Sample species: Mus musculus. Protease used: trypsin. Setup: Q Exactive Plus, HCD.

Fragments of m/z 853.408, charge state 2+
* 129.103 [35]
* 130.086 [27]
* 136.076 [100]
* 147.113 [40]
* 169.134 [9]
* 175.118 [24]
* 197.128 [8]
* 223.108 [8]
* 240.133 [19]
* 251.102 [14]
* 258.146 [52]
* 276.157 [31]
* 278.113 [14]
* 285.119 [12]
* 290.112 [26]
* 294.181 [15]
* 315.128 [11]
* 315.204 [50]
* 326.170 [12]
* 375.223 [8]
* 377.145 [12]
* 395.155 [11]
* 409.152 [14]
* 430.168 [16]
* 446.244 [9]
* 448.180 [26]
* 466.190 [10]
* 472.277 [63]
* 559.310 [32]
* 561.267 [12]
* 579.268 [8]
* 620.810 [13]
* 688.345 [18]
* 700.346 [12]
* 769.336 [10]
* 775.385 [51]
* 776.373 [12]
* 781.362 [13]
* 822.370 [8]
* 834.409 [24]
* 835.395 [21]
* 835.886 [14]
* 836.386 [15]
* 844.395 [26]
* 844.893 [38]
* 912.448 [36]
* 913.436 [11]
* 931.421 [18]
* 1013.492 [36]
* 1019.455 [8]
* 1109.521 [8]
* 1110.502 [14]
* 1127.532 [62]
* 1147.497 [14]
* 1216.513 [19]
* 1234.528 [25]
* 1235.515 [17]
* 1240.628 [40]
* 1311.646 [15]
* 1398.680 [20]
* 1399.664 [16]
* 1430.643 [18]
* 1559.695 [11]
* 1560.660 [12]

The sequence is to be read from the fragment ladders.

Precursor m/z 853.408 at 2+ works out to 1704.801 Da neutral mass.

Stepping through the y ions from the C-terminus, beginning from water plus a proton (19.018):
y1 147.113: +128.095 = K
y2 276.157: +129.044 = E
y3 375.223: +99.066 = V
y4 472.277: +97.054 = P
y5 559.310: +87.033 = S
y6 688.345: +129.035 = E
y7 775.385: +87.040 = S
y8 912.448: +137.063 = H
y9 1013.492: +101.044 = T
y10 1127.532: +114.040 = N
y11 1240.628: +113.096 = L/I
y12 1311.646: +71.018 = A
y13 1398.680: +87.034 = S
From the end of the y ladder to the whole peptide (MH+): 307.13 = a gap that this step does not resolve

b ladder from the N-terminus, baseline proton = 1.007:
b(n) 395.155: +394.148 = a gap that this step does not resolve
b(n) 466.190: +71.035 = A
b(n) 579.268: +113.078 = L/I
b(n) 931.421: +352.153 = a gap that this step does not resolve
b(n) 1147.497: +216.076 = perhaps C + L/I, or D + T, or E + S (order unknown)
b(n) 1234.528: +87.031 = S
b(n) 1430.643: +196.115 = perhaps P + V (order unknown)
b(n) 1559.695: +129.052 = E
The gap from the last b ion to the whole peptide (MH+, less water) is 128.10, which corresponds to K

That gives (307.13 Da)SALNTHSESPVEK; these steps do not settle the rest. L is written for L/I.

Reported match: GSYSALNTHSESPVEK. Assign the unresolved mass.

307.13: GSY, 307.117 by calculation
Its calculated mass is 1704.795 Da, and the precursor gives 1704.801.

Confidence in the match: 99%
Identified fragments: y1 at 147.113; y2 at 276.157; y3 at 375.223; y4 at 472.277; y5 at 559.310; y6 at 688.345; y7 at 775.385; y8 at 912.448; y9 at 1013.492; y10 at 1127.532; y11 at 1240.628; y11++ at 620.810; y12 at 1311.646; y13 at 1398.680; b4 at 395.155; b5 at 466.190; b6 at 579.268; b9 at 931.421; b11 at 1147.497; b12 at 1234.528; b14 at 1430.643; b15 at 1559.695; y1-H2O at 129.103; y1-NH3 at 130.086; y2-H2O at 258.146; y10-H2O at 1109.521; y10-NH3 at 1110.502; b3-H2O at 290.112; b4-H2O at 377.145; b5-H2O at 448.180; b6-H2O at 561.267; b8-H2O at 776.373; b12-H2O at 1216.513; precursor-H2O++ at 844.395; precursor-NH3++ at 844.893; int. PV-CO at 169.134; int. PV at 197.128; int. SY-CO at 223.108; int. SY at 251.102; int. PVE at 326.170; immonium Y at 136.076